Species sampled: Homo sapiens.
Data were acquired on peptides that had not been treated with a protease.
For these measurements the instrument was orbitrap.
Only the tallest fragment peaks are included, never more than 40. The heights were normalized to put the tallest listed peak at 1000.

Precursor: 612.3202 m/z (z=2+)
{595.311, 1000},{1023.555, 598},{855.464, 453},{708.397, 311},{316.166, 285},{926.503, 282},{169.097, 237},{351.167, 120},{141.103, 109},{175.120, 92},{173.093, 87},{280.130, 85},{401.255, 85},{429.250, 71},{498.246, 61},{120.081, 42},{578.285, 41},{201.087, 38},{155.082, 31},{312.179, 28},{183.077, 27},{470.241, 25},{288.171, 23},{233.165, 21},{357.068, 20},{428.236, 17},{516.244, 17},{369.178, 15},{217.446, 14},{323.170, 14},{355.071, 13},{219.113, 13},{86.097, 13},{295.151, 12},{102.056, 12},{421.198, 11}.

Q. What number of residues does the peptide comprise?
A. Residues: 10.

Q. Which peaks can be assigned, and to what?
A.
86.097 → imm(L/I)
102.056 → a1
120.081 → imm(F)
141.103 → AP-CO internal
169.097 → AP internal
173.093 → a2
175.120 → y1
183.077 → b2-H2O
201.087 → b2
219.113 → AF internal
280.130 → b3-H2O
295.151 → y2-NH3
312.179 → y2
316.166 → PAF internal
351.167 → b4-H2O
369.178 → b4
421.198 → PWH internal
428.236 → y6^2
429.250 → PAFL internal
516.244 → b5
578.285 → y4-NH3
595.311 → y4
708.397 → y5
855.464 → y6
926.503 → y7
1023.555 → y8

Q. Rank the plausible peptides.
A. EAPAFLPWHR
Reliability: 99%

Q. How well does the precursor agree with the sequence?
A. Theoretical m/z = 612.3196, thus error = +0.9 ppm.

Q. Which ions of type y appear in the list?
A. y1, y2, y4, y5, y6, y7 and y8.